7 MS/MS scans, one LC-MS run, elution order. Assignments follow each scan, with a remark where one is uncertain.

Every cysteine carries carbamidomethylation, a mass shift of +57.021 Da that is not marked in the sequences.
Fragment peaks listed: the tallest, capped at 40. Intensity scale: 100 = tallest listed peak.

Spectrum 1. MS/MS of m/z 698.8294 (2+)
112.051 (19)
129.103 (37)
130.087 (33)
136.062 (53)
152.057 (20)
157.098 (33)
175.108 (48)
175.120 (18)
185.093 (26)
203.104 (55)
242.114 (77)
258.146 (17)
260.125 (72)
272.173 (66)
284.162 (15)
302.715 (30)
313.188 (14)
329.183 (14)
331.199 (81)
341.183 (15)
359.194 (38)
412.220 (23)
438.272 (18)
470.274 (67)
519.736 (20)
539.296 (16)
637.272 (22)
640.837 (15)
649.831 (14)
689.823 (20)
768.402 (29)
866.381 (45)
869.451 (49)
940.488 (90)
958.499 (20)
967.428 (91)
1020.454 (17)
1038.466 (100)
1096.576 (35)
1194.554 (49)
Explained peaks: 1038.466 y9; 967.428 y8; 940.488 y9-H3PO4; 331.199 a4; 242.114 b3-H2O; 260.125 b3; 470.274 y4; 272.173 y2; 203.104 b2; 1194.554 y11; 869.451 y8-H3PO4; 175.108 a2; 866.381 y7; 359.194 b4; 129.103 internal-GV-CO; 1096.576 y11-H3PO4; 157.098 internal-GV; 768.402 y7-H3PO4; 185.093 b2-H2O; 412.220 b5-H2O; 637.272 y5; 519.736 y9++; 689.823 prec-H2O++; 175.120 y1; 258.146 internal-TGV; 1020.454 y9-H2O; 539.296 y5-H3PO4; 341.183 b4-H2O; 329.183 internal-TGVA
Possible sequences: {"TTGVATTQS[Phospho]PTPR": 0.98}
Precursor error: +3.4 ppm | Backbone bonds with an ion: 9 of 12

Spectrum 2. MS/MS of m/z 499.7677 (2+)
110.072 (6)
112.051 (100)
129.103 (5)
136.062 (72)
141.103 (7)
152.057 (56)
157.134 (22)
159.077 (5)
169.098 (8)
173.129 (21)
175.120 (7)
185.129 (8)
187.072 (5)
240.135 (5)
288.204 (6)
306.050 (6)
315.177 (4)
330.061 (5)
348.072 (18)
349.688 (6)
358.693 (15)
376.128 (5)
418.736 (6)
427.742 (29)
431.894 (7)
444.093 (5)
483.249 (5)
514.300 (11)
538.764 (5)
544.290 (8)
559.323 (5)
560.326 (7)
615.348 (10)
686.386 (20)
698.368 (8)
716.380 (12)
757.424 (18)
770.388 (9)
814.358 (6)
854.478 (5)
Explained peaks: 427.742 y8++; 686.386 y6; 757.424 y7; 514.300 y4; 615.348 y5; 175.120 y1; 418.736 y8-H2O++; 288.204 y2; 854.478 y8
Possible sequences: {"GSPAATPEIR": 0.99}
Precursor error: +1.6 ppm | Backbone bonds with an ion: 7 of 9

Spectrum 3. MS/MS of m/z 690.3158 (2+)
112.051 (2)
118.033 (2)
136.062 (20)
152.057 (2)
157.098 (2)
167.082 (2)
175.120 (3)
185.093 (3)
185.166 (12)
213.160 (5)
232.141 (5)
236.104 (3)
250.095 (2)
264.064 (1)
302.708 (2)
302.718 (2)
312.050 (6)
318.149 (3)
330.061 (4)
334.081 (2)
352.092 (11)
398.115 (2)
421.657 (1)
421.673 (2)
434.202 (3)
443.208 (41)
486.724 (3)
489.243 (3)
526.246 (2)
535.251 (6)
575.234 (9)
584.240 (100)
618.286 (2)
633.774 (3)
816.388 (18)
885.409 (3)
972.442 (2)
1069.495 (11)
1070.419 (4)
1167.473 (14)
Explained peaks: 584.240 y10++; 443.208 y8-H3PO4++; 816.388 y7; 1167.473 y10; 185.166 a2; 352.092 internal-PSS[Phospho]; 1069.495 y10-H3PO4; 575.234 y10-H2O++; 535.251 y10-H3PO4++; 213.160 b2; 232.141 y2; 1070.419 y9; 633.774 y11++; 489.243 y4; 885.409 y8-H3PO4; 185.093 internal-PS; 486.724 y9-H3PO4++; 175.120 y1; 334.081 internal-PSS[Phospho]-H2O; 972.442 y9-H3PO4; 618.286 y5; 157.098 internal-PS-CO; 167.082 internal-PS-H2O
Possible sequences: {"IVPSS[Phospho]PTEQEGR": 0.95}
Precursor error: +2.9 ppm | Backbone bonds with an ion: 8 of 11

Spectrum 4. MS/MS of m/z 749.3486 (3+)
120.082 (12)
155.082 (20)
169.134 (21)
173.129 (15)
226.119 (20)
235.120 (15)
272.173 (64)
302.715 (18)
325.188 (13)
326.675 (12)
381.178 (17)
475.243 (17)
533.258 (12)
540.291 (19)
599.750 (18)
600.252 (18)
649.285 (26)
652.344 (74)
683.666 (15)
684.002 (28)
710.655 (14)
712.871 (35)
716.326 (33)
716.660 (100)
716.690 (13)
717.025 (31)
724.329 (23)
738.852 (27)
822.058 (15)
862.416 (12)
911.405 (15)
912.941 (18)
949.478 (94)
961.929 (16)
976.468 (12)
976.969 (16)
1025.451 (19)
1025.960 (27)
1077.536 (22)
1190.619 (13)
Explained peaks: 949.478 y9; 652.344 y6; 272.173 y2; 712.871 y13++; 716.326 y21+++; 717.025 prec-H3PO4+++ iso1; 1025.960 y20++ iso1; 649.285 b13++; 724.329 b9-H3PO4; 1077.536 y10; 169.134 a2; 226.119 internal-QP; 155.082 internal-PG; 1025.451 y20++; 475.243 y9++; 381.178 internal-EPPG; 976.969 y20-H3PO4++ iso1; 235.120 internal-PH; 1190.619 y11; 325.188 b4; 716.690 prec-H3PO4+++; 976.468 y20-H3PO4++; 326.675 y6++
Possible sequences: {"VPGATGGDS[Phospho]PHLQPAEPPGEPR": 0.70, "VPGAT[Phospho]GGDSPHLQPAEPPGEPR": 0.20}
Positional isomers that this scan does not fully resolve.

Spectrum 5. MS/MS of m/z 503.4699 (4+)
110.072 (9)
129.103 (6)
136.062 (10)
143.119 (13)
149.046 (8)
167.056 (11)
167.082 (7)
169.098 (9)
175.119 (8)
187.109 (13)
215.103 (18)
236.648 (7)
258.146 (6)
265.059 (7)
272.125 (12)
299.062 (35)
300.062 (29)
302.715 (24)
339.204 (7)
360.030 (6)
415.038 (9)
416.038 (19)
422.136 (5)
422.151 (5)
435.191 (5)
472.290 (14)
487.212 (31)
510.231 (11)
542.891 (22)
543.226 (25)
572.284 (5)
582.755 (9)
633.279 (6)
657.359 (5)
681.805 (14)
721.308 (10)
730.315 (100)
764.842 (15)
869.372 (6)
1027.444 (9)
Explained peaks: 543.226 y13+++ iso1; 542.891 y13+++; 215.103 b2; 764.842 y13-H3PO4++; 681.805 y11++; 187.109 a2; 272.125 b3; 1027.444 y8; 582.755 y9++; 110.072 immonium H; 175.119 y1; 633.279 y10++; 869.372 y6; 572.284 y4; 435.191 y6++
Possible sequences: {"VN[Deamidated]GLPS[Phospho]PTHSAHCSFYR": 0.90}
Precursor error: +2.5 ppm | Backbone bonds with an ion: 10 of 16

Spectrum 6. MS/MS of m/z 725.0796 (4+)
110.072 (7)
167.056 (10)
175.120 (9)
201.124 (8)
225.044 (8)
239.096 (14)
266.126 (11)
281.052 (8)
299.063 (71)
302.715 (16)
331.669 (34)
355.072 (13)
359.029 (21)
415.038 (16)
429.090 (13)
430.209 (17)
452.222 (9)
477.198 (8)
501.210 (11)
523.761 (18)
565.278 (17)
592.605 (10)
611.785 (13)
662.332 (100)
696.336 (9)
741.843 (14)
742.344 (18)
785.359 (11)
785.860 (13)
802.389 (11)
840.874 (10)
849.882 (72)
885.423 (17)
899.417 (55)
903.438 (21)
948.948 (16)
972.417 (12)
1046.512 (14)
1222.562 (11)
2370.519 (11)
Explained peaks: 662.332 y6; 849.882 b15++; 899.417 b16++; 331.669 y6++; 903.438 y9-H3PO4; 742.344 b13++ iso1; 565.278 y5; 948.948 b17++; 741.843 b13++; 611.785 b11++; 785.860 b14++ iso1; 972.417 b9; 802.389 y8-H3PO4; 1222.562 b11; 501.210 y9++; 266.126 b2; 785.359 b14++; 840.874 b15-H2O++; 175.120 y1; 452.222 y9-H3PO4++; 477.198 internal-PYSE; 201.124 internal-VT; 110.072 immonium H
Possible sequences: {"HQEAYGSAQHLPYSEVVTS[Phospho]APGTMTR": 0.85, "other": 0.15}
Precursor error: +1.4 ppm | Backbone bonds with an ion: 11 of 25

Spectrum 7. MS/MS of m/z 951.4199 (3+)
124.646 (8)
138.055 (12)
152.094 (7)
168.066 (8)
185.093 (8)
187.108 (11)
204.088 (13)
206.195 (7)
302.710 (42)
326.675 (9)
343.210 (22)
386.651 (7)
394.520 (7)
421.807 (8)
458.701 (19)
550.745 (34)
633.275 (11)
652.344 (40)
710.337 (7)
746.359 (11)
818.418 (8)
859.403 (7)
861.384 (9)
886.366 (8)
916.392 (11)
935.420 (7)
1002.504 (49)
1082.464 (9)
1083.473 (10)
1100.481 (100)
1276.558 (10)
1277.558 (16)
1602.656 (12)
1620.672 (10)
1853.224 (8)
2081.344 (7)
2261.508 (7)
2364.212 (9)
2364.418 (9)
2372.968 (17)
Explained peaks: 1100.481 y10; 1002.504 y10-H3PO4; 652.344 y6; 550.745 y10++; 343.210 y3; 458.701 y8++; 1277.558 b12 iso1; 633.275 b6; 916.392 y8; 746.359 b7; 1276.558 b12; 1620.672 b16-H2O; 1083.473 y10-H2O iso1; 861.384 b8; 1082.464 y10-H2O; 326.675 y6++; 818.418 y8-H3PO4; 185.093 internal-PS
Possible sequences: {"SESSELLDSNDVMGSSIPSPS[Phospho]PPDPAR isolated at M+1": 0.90}
Backbone bonds with an ion: 8 of 26

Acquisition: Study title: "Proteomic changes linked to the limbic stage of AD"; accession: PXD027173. In terms of species, the sample is from Homo sapiens. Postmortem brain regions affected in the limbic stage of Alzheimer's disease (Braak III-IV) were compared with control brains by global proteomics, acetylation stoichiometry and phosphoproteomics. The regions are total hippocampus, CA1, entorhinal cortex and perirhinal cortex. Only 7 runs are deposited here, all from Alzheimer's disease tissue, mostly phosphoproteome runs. Sample details: material: brain tissue, perirhinal cortex; clinical group: Alzheimer's disease (Braak stage III-IV); extract: Fe(III)-IMAC phosphopeptide enrichment. Protease for the digest: trypsin. Run on Q Exactive HF, fragmented with HCD.